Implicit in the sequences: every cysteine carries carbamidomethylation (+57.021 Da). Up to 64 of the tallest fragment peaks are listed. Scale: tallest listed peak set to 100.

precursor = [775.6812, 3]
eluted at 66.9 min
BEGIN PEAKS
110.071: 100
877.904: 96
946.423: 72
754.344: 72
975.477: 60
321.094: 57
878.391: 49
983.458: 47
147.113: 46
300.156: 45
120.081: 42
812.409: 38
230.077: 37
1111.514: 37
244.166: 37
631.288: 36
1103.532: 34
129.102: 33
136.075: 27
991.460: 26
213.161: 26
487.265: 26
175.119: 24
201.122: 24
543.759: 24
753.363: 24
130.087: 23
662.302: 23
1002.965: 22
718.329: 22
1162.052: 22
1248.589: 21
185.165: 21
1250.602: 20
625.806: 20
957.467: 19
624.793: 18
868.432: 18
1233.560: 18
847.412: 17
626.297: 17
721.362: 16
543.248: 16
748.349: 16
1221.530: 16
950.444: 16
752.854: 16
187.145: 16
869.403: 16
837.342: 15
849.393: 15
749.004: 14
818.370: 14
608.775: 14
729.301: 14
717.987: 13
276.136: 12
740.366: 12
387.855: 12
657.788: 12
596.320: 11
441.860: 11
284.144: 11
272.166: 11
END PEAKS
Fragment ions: {"147.113": "y1", "487.265": "y4", "721.362": "y6", "868.432": "y7", "983.458": "y8", "1111.514": "y9", "1248.589": "y10", "624.793": "y10^2", "849.393": "y14^2", "877.904": "y15^2", "946.423": "y16^2", "631.288": "y16^3", "1002.965": "y17^2", "321.094": "b2", "729.301": "b12^2", "129.102": "y1-H2O", "130.087": "y1-NH3", "869.403": "y15-NH3^2", "837.342": "b14-H2O^2", "754.344": "prec-CH4SO^3", "110.071": "immonium H", "120.081": "immonium F"}
Best candidate: (+42.01)-MM(+15.99)IHGFQSSHQDFSFGPWK (75%); or (+42.01)-M(+15.99)MIHGFQSSHQDFSFGPWK (20%)
Same sequence; the site is what is uncertain.
Protein: TIP41-like protein (Tiprl, Q8BH58); Organism: Mus musculus; Precursor neutral mass: 2324.022 Da

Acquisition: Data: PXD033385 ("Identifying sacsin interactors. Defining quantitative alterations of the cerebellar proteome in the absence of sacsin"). Organisms in this study: Homo sapiens and Mus musculus. The sample: strain: C57BL/6; material: cerebellum; genotype: wild type; extract: whole tissue lysate (8 M urea); method: Orbitrap Exploris 480. Proteolysis: trypsin. Fragmentation: HCD.